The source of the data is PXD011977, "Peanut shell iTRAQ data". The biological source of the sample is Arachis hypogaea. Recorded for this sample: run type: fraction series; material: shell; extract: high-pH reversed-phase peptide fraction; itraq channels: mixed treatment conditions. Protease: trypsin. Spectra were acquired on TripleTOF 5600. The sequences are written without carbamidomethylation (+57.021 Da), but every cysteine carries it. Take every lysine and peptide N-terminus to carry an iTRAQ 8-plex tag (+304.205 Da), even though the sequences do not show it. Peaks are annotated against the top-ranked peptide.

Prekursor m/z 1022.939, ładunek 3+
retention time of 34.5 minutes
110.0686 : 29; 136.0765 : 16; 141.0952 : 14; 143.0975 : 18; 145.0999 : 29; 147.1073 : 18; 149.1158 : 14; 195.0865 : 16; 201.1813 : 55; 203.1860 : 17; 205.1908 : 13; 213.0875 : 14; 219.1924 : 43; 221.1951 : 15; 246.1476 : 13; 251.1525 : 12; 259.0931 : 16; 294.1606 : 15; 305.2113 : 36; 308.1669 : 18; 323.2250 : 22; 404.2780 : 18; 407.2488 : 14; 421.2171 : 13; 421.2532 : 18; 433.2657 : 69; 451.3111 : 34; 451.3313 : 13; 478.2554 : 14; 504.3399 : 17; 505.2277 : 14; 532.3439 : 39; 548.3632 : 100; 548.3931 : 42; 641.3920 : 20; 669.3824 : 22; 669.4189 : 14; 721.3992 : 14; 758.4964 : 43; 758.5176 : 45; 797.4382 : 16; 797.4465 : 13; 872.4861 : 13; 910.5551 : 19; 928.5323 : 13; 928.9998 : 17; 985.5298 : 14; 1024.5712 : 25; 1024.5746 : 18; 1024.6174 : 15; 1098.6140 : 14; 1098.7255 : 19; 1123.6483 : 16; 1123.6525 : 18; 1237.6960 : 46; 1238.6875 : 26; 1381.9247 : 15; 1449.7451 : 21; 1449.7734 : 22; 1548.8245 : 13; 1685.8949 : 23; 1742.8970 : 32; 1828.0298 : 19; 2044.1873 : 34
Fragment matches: 451.31 (y1) | 548.36 (y2) | 758.52 (y4) | 1098.73 (y7) | 1381.92 (y10) | 433.27 (b1) | 532.34 (b2) | 797.45 (b4) | 910.56 (b5) | 1024.57 (b6) | 1123.65 (b7) | 1237.70 (b8) | 1449.77 (b10) | 1548.82 (b11) | 1685.89 (b12) | 1742.90 (b13) | 1098.61 (b17++) | 504.34 (a2) | 641.39 (a3) | 195.09 (HG internal) | 213.09 (PD internal) | 421.25 (HGIL internal) | 110.07 (immonium H) | 305.21 (whole tag)
Peptide call: QVHQLNVNPDVHGILVQLPLPK (prob. 0.99)
Elemental formula: C126[13C]14H232N38[15N]2O36; Calculated mass: 3065.7963 Da; Intensity explained: 47%; Bond coverage: 16 of 21; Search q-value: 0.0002; Protein match: Uncharacterized protein (Ahy_B06g080530, A0A444YI88); Residues: 149-170; Observed mass: 3065.795 Da; Residues whose order the peaks leave open: H3-Q4, P9-D10, V16-Q17, P19-L20